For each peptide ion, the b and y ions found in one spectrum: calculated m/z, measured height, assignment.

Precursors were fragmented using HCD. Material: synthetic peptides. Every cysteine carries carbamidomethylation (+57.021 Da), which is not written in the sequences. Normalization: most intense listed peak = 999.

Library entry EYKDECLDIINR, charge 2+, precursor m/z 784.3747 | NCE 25
638.322[999] (y10(2+))
1147.541[569] (y9)
719.853[559] (y11(2+))
515.330[350] (y4)
903.472[320] (y7)
1032.514[260] (y8)
630.357[250] (y5)
402.246[220] (y3)
289.162[180] (y2)
743.441[170] (y6)
536.235[140] (b4)
1053.419[110] (b8)
665.278[100] (b5)
1275.636[90] (y10)
175.119[80] (y1)
421.208[50] (b3)
293.113[40] (b2)
825.308[40] (b6)
938.392[40] (b7)
1166.503[40] (b9)
1279.588[40] (b10)
1393.630[20] (b11)

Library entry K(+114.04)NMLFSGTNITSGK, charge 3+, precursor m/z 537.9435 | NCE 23
601.313[999] (b4)
864.442[669] (y9)
748.381[549] (b5)
777.410[539] (y8)
619.341[490] (y6)
488.229[480] (b3)
392.214[440] (y4)
505.298[260] (y5)
720.389[240] (y7)
1011.511[220] (y10)
432.725[210] (y9(2+))
360.698[170] (y7(2+))
506.259[170] (y10(2+))
497.245[160] (b8(2+))
835.413[160] (b6)
291.166[150] (y3)
993.482[150] (b8)
418.210[130] (b6(2+))
892.435[110] (b7)
374.694[90] (b5(2+))
357.188[80] (b2)
204.134[70] (y2)
301.160[70] (b4(2+))
389.209[70] (y8(2+))
610.808[70] (b10(2+))
1107.525[60] (b9)
147.113[50] (y1)
554.266[40] (b9(2+))
310.174[30] (y6(2+))
446.721[30] (b7(2+))
244.618[20] (b3(2+))
733.359[20] (b13(2+))

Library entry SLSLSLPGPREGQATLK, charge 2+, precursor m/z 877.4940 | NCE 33
1153.632[999] (y11)
577.320[250] (y11(2+))
288.155[240] (b3)
201.123[190] (b2)
1353.749[170] (y13)
147.113[130] (y1)
777.436[130] (y15(2+))
260.197[110] (y2)
633.862[90] (y12(2+))
1056.580[90] (y10)
1266.716[90] (y12)
488.271[80] (b5)
677.378[70] (y13(2+))
361.245[60] (y3)
1494.791[60] (b15)
733.920[50] (y14(2+))
1137.626[50] (b11)
401.239[40] (b4)
432.282[40] (y4)
999.558[40] (y9)
1393.743[40] (b14)
1466.833[40] (y14)
1322.706[30] (b13)
1553.865[30] (y15)
1607.875[30] (b16)
601.356[20] (b6)
617.362[20] (y6)

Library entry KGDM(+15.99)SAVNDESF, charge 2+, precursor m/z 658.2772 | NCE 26
253.118[999] (y2)
1063.436[719] (b10)
705.324[599] (b7)
166.086[549] (y1)
934.393[350] (b9)
575.738[310] (b11(2+))
819.367[260] (b8)
1150.468[260] (b11)
532.222[230] (b10(2+))
467.700[200] (b9(2+))
606.255[180] (b6)
611.231[90] (y5)
535.218[50] (b5)
382.161[40] (y3)
448.186[40] (b4)
710.299[40] (y6)
353.165[30] (b7(2+))
497.188[30] (y4)
410.187[10] (b8(2+))
781.336[10] (y7)